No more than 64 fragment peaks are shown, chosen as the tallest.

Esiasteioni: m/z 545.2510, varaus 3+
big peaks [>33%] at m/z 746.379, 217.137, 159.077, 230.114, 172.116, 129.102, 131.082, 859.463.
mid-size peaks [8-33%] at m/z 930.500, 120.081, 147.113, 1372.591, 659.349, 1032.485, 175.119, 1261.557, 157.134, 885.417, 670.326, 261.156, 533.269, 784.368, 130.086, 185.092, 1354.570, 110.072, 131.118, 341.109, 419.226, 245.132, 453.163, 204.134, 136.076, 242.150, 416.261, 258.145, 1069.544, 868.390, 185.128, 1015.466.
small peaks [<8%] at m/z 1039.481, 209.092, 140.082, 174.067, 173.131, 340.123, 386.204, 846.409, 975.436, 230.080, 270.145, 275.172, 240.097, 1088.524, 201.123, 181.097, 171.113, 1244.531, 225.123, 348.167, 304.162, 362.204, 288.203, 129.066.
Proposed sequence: MLQGGDFTNHNGTGGK
Estimated confidence: 99%
Mods: none; Chemical formula: C67H104N22O24S; Monoisotopic mass: 1632.7315 Da; Precursor error: -0.2 ppm; Explained intensity: 43%; Backbone bonds with an ion: 12 of 15; Neutral mass: 1632.731 Da
Fragment matches: y1+ = 147.113, y2+ = 204.134, y3+ = 261.156, y3++ = 131.082, y4+ = 362.204, y5+ = 419.226, y6+ = 533.269, y7+ = 670.326, y8+ = 784.368, y9+ = 885.417, y10+ = 1032.485, y13+ = 1261.557, b2+ = 245.132, y1-H2O+ = 129.102, y1-NH3+ = 130.086, y9-NH3+ = 868.390, y10-NH3+ = 1015.466, y13-NH3+ = 1244.531, y14-NH3+ = 1372.591, a2+ = 217.137, int GGD = 230.080, imm H = 110.072, imm F = 120.081

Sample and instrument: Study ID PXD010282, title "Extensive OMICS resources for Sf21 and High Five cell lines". Species in the dataset: Spodoptera frugiperda and Trichoplusia ni. Peptides were generated by digestion with trypsin. Processing: isotope clusters collapsed and converted to charge 1; other peaks left as measured.